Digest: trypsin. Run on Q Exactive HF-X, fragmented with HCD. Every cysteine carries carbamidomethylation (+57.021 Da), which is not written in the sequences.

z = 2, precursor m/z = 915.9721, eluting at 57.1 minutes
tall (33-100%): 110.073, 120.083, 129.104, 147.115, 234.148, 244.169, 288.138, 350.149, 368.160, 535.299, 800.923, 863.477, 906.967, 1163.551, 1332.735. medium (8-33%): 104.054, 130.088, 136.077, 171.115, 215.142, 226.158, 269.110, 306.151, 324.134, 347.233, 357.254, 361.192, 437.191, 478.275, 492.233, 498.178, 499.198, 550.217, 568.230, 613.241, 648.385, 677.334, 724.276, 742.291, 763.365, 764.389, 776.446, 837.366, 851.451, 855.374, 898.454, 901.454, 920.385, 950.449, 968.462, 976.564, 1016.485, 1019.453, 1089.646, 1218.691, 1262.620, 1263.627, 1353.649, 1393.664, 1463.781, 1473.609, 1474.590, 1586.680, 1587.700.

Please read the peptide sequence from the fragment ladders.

Precursor m/z 915.9721, charge 2+, neutral mass 1829.930 Da.

y series, read from the C-terminus, beginning at water plus a proton (19.018):
y1 147.115: +128.097 = K
y2 234.148: +87.033 = S
y3 347.233: +113.085 = L/I
y4 478.275: +131.042 = M
y5 535.299: +57.024 = G
y6 648.385: +113.086 = L/I
y7 776.446: +128.061 = Q
y8 863.477: +87.031 = S
y9 976.564: +113.087 = L/I
y10 1089.646: +113.082 = L/I
y11 1218.691: +129.045 = E
y12 1332.735: +114.044 = N
y13 1463.781: +131.046 = M
From the final y ion to the whole peptide (MH+): 367.16 = a gap that this step does not resolve

b series, read from the N-terminus, starting from a proton (1.007):
b ion 368.160: +367.153 = a gap that this step does not resolve
b ion 499.198: +131.038 = M
b ion 613.241: +114.043 = N
b ion 742.291: +129.050 = E
b ion 855.374: +113.083 = L/I
b ion 968.462: +113.088 = L/I
b ion 1353.649: +385.187 = a gap that this step does not resolve

The steps fix <367.153>MNELLSQLGMLSK, where a mass stands for residues that they leave open. L stands for leucine or isoleucine, which have the same mass.

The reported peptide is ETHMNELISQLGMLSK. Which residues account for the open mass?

Gap 367.153 -> ETH (367.149)
Its calculated mass is 1829.902 Da, and the precursor gives 1829.930.

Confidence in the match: 99%
Peak labels: [(104.05, "imm M"), (110.07, "imm H"), (129.10, "y1-H2O"), (130.09, "y1-NH3"), (147.12, "y1"), (171.12, "internal LG"), (234.15, "y2"), (269.11, "internal HM"), (347.23, "y3"), (350.15, "b3-H2O"), (368.16, "b3"), (478.28, "y4"), (499.20, "b4"), (535.30, "y5"), (613.24, "b5"), (648.39, "y6"), (677.33, "b12^2"), (724.28, "b6-H2O"), (742.29, "b6"), (776.45, "y7"), (800.92, "y14^2"), (837.37, "b7-H2O"), (851.45, "y15^2"), (855.37, "b7"), (863.48, "y8"), (906.97, "p-H2O^2"), (950.45, "b8-H2O"), (968.46, "b8"), (976.56, "y9"), (1089.65, "y10"), (1218.69, "y11"), (1332.74, "y12"), (1353.65, "b12"), (1463.78, "y13")]
Likely also present: GTFMMVFDHYEDLPK (2+, m/z 915.43): y2 244.17, b3 306.15, y3 357.25, b4 437.19, b5 568.23, y6 764.39, y7 901.45, y8 1016.49, y9 1163.55, y10 1262.62, y11 1393.66, b12 1473.61, b13 1586.68